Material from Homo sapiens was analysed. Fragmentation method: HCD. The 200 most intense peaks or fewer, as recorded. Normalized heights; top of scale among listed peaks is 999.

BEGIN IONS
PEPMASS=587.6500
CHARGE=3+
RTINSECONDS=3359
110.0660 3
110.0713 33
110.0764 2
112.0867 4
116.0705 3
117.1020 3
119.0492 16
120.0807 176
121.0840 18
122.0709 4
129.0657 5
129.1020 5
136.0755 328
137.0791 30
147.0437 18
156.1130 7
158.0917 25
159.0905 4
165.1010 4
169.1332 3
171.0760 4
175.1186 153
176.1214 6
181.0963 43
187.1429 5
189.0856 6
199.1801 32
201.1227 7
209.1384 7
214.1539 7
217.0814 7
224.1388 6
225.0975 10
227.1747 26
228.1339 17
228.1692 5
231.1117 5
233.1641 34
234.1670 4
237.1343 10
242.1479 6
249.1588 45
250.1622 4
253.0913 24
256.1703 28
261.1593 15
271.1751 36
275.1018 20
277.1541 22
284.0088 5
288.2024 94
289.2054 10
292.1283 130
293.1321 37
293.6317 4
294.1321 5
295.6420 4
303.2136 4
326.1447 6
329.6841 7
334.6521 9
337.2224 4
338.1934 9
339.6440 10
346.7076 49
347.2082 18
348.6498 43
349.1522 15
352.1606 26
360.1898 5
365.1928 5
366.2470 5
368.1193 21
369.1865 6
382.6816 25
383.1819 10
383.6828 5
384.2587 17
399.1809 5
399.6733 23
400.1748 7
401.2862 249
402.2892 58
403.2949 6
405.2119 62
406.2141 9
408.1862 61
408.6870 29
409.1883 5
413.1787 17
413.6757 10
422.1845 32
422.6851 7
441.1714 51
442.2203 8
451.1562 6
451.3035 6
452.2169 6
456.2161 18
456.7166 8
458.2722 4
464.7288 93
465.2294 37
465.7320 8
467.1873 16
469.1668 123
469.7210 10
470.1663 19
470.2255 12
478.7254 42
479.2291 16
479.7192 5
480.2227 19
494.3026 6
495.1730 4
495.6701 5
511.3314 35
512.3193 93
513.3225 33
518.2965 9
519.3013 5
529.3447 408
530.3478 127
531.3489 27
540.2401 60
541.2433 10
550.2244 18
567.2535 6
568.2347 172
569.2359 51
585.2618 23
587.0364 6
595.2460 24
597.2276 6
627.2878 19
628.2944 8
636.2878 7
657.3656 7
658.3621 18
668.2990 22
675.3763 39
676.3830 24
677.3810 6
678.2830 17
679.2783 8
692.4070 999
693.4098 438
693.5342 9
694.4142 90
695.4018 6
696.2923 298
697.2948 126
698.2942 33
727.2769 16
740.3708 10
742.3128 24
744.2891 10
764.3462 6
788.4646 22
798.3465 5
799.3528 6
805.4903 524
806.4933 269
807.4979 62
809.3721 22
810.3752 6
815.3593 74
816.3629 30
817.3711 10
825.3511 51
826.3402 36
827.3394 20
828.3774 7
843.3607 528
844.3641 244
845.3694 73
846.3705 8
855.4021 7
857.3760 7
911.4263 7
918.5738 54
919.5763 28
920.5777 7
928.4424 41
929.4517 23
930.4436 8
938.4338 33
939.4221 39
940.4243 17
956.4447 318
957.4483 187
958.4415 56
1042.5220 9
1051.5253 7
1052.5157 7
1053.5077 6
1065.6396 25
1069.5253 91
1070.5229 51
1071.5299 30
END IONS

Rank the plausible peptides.
1. TDDHVQFLIYQILR	very high, 99%

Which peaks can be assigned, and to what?
y5 692.4070, b7 843.3607, y6 805.4903, y5 M+1 693.4098, y4 529.3447, imm(Y) 136.0755, b8 956.4447, b6 696.2923, y6 M+1 806.4933, y3 401.2862, b7 M+1 844.3641, b8 M+1 957.4483, imm(F) 120.0807, b5 568.2347, y1 175.1186, YQ internal 292.1283, y4 M+1 530.3478, b6 M+1 697.2948, b4 469.1668, y2 288.2024, y4-NH3 512.3193, b9 1069.5253, y5 M+2 694.4142, b7 M+2 845.3694, IYQ internal 405.2119, y6 M+2 807.4979, a5 540.2401, y3 M+1 402.2892, y7 918.5738, a4 441.1714, b5 M+1 569.2359, b9 M+1 1070.5229, b7-H2O 825.3511, y5^2+ 346.7076, IY-CO internal 249.1588, b6^2+ 348.6498, b8^2+ 478.7254, b8-NH3 939.4221, y5-NH3 675.3763, YQ internal M+1 293.1321, b7-NH3 826.3402, y2-NH3 271.1751, y4-H2O 511.3314, FL-CO internal 233.1641, imm(H) 110.0713, y4-NH3 M+1 513.3225, b6 M+2 698.2942, b8-H2O 938.4338, LI-CO internal 199.1801, b7^2+ 422.1845, b9 M+2 1071.5299, imm(Y) M+1 137.0791, y7 M+1 919.5763, y4 M+2 531.3489, LI internal 227.1747, DHV internal 352.1606, y1-NH3 158.0917, y8 1065.6396, y5-NH3 M+1 676.3830, DH internal 253.0913, y6-NH3 788.4646, IY internal 277.1541, a6 668.2990, DDH internal 368.1193, b7-NH3 M+1 827.3394, b4 M+1 470.1663, b5-H2O 550.2244, imm(F) M+1 121.0840, y5^2+ M+1 347.2082, b8-NH3 M+1 940.4243, y3-NH3 384.2587, b7-H2O^2+ 413.1787, b6-H2O 678.2830, VQ internal 228.1339, DDHV internal 467.1873, b8^2+ M+1 479.2291, FL internal 261.1593, b6^2+ M+1 349.1522, b8-H2O^2+ M+1 470.2255, b6-H2O^2+ 339.6440, b8-H2O^2+ 469.7210, DH-CO internal 225.0975, a5 M+1 541.2433, HV internal 237.1343, y2 M+1 289.2054, y5-NH3^2+ 338.1934, IYQ internal M+1 406.2141, LIYQ internal 518.2965, b7 M+3 846.3705, y7 M+2 920.5777, b2 217.0814, HV-CO internal 209.1384, QI-CO internal 214.1539, b7^2+ M+1 422.6851, b9-H2O 1051.5253, QI internal 242.1479, a2 189.0856, b4-H2O 451.1562, y3 M+2 403.2949, y1 M+1 176.1214, y5-NH3 M+2 677.3810, HVQ internal 365.1928, LIYQ internal M+1 519.3013, YQ internal M+2 294.1321, IY-CO internal M+1 250.1622, imm(R-NH3) 112.0867, FL-CO internal M+1 234.1670

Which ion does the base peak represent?
The m/z 692.4070 peak is y5, meaning the last 5 residues (YQILR), charge 1+.

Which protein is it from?
Mitogen-activated protein kinase 14 (MAPK14, Q16539), residues 123 to 136.